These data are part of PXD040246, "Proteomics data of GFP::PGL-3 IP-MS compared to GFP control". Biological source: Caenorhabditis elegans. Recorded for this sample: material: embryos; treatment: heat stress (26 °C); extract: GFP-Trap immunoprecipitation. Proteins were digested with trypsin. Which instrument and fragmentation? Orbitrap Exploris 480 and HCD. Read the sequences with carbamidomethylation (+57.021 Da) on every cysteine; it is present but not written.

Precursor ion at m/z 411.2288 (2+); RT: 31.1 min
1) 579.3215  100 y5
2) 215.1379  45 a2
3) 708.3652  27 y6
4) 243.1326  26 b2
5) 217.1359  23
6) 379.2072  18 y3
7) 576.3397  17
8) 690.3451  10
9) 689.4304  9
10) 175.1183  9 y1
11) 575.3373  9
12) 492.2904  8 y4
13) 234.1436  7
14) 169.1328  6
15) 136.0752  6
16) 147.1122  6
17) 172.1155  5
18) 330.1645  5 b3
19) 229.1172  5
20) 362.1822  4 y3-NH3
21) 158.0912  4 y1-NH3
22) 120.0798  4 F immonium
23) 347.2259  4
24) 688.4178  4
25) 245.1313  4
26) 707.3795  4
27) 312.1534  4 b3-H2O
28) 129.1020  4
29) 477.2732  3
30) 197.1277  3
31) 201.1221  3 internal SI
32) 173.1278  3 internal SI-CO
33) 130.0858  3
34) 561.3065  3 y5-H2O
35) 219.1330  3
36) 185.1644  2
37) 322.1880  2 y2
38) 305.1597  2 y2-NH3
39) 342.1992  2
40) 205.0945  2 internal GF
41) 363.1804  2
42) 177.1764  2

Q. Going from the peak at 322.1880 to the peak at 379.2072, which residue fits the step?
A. The difference is 57.0192, which corresponds to glycine (G), residue mass 57.0215.

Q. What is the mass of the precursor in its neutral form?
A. 820.443 Da, the result of (m/z minus 1.00728) times 2.

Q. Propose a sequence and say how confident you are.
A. LESIGFR - very strong

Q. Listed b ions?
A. b2 and b3.

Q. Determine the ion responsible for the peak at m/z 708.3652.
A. That peak, m/z 708.3652, is y6: the last 6 residues (ESIGFR), charge 1+.

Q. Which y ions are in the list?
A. y1, y2, y3, y4, y5 and y6.

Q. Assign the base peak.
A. The peak at m/z 579.3215 belongs to y5, i.e. the last 5 residues (SIGFR), charge 1+.